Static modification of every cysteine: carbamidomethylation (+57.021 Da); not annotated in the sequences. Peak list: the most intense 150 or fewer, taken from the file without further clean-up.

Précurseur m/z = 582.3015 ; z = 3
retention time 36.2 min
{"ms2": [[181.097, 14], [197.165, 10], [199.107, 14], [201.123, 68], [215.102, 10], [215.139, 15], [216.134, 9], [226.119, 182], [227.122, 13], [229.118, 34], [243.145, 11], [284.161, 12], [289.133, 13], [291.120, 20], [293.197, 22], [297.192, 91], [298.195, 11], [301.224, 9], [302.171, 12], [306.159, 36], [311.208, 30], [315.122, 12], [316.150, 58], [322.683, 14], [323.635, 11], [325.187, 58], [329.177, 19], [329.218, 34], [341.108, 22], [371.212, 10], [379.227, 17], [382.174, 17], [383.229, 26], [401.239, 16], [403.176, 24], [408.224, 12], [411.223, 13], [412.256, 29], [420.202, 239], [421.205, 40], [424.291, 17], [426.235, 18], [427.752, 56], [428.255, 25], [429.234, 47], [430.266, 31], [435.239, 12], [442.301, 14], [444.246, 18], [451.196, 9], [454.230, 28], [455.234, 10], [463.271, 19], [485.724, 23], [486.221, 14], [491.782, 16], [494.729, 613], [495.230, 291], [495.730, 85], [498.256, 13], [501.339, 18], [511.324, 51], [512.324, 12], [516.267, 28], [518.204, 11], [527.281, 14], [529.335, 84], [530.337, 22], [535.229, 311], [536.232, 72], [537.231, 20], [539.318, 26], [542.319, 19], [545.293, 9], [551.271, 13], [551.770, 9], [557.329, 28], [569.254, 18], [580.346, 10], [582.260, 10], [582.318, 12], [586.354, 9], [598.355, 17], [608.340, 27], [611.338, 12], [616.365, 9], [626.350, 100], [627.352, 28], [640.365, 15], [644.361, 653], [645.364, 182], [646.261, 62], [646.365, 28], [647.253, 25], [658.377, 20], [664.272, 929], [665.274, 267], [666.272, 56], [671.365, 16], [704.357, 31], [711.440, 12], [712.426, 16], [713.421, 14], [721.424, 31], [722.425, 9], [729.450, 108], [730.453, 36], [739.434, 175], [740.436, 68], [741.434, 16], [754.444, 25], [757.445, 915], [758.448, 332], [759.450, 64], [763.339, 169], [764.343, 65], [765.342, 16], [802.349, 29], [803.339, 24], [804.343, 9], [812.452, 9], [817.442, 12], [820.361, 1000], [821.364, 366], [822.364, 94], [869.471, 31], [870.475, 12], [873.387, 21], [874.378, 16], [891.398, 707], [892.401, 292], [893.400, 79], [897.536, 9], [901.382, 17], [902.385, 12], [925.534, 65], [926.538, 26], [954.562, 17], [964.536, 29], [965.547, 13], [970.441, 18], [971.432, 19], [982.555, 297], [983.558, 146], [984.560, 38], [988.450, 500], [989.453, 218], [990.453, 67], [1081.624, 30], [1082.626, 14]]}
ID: KSITVDIPAGVEDNMR, probability 0.99
Calculated mass: 1743.8825 Da
Source protein: DnaJ homolog 1, mitochondrial (CTHT_0030270, G0S3Q7)
Location: 272-287
Matched peaks:
820.361	y7
664.272	y5
757.445	b7
891.398	y8
644.361	b6
494.729	y9^2
988.450	y9
821.364	y7 13C
758.448	b7 13C
535.229	y4
982.555	b10
892.401	y8 13C
495.230	y9^2 13C
665.274	y5 13C
420.202	y3
989.453	y9 13C
645.364	b6 13C
226.119	internal-PAG
739.434	b7-H2O
763.339	y6
983.558	b10 13C
729.450	a7
626.350	b6-H2O
822.364	y7 13C2
495.730	y9^2 13C2
529.335	b5
893.400	y8 13C2
536.232	y4 13C
201.123	internal-SI
740.436	b7-H2O 13C
990.453	y9 13C2
925.534	b9
764.343	y6 13C
759.450	b7 13C2
646.261	y5-H2O
316.150	internal-TVD
325.187	internal-PAGV
427.752	b8^2
666.272	y5 13C2
511.324	b5-H2O
429.234	internal-ITVD
421.205	y3 13C
984.560	b10 13C2
306.159	y2
730.453	a7 13C
329.218	b3
229.118	internal-DI
430.266	b4
1081.624	b11
311.208	b3-H2O
412.256	b4-H2O
802.349	y7-H2O
646.365	b6 13C2
454.230	internal-PAGVE
627.352	b6-H2O 13C
926.538	b9 13C
428.255	b8^2 13C
803.339	y7-NH3
403.176	y3-NH3
485.724	y9-H2O^2
530.337	b5 13C
873.387	y8-H2O
537.231	y4 13C2
463.271	b9^2
971.432	y9-NH3
501.339	a5
569.254	internal-PAGVED
970.441	y9-H2O
379.227	b7^2
954.562	a10
382.174	y6^2
491.782	b10^2
874.378	y8-NH3
765.342	y6 13C2
741.434	b7-H2O 13C2
401.239	internal-SITV
215.139	internal-IT
199.107	b2-NH3
1082.626	b11 13C
486.221	y9-H2O^2 13C
322.683	b6^2
289.133	y2-NH3
551.271	y10^2
227.122	internal-PAG 13C
512.324	b5-H2O 13C
302.171	internal-SIT
284.161	internal-SIT-H2O
323.635	y5-H2O^2
518.204	y4-NH3
455.234	internal-PAGVE 13C
215.102	internal-VD
301.224	a3
551.770	y10^2 13C
804.343	y7-NH3 13C
216.134	b2
897.536	a9
616.365	a6

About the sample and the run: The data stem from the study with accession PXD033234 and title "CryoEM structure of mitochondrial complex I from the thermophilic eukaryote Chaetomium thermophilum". The specimen is from Thermochaetoides thermophila. The sample: material: purified mitochondrial complex I. Digestion protease: trypsin. Instrument: Orbitrap Fusion Lumos (fragmentation by HCD).